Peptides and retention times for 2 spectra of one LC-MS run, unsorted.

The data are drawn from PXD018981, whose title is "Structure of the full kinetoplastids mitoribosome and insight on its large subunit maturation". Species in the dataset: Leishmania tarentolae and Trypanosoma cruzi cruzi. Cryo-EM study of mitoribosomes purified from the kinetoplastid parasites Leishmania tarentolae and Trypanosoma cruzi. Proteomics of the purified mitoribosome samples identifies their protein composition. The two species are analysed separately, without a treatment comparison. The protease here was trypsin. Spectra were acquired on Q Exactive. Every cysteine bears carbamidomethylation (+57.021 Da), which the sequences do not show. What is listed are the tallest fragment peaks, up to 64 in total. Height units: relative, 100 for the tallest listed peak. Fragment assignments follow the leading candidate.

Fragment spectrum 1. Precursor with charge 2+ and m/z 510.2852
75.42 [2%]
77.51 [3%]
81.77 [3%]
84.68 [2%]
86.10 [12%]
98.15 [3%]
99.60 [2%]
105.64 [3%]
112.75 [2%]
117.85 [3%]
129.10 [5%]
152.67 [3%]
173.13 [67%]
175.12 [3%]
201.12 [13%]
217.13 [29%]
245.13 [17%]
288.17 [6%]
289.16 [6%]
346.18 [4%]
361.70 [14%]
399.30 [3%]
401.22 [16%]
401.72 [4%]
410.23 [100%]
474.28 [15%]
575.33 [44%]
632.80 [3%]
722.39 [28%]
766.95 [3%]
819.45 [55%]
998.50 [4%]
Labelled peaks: 175.12 = y1, 289.16 = y3, 474.28 = y5, 575.33 = y6, 288.17 = y6^2+, 722.39 = y7, 361.70 = y7^2+, 819.45 = y8, 410.23 = y8^2+, 201.12 = b2, 401.22 = y8-18^2+, 401.72 = y8-17^2+, 173.13 = a2, 217.13 = internal PF-28, 245.13 = internal PF, 86.10 = L/I immonium
Ranked matches:
* SLPFTGKGGR, 99%
Eluted at 47.5 min

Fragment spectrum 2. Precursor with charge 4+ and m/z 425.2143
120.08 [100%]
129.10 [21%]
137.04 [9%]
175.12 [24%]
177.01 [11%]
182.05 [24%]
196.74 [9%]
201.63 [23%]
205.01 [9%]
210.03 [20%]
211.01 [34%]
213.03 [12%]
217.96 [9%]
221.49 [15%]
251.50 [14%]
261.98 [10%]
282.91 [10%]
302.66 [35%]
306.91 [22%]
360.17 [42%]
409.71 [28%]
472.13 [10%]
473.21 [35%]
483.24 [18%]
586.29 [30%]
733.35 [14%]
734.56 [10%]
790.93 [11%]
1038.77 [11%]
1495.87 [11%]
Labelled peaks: 175.12 = y1, 201.63 = y3^2+, 302.66 = y5^2+, 360.17 = y6^2+, 409.71 = y7^2+, 483.24 = y8^2+, 473.21 = b5, 586.29 = b6, 733.35 = b7, 120.08 = F immonium
Ranked matches:
* SGRGDLFFVN[+0.9840]SDARR, 99%
Eluted at 81.1 min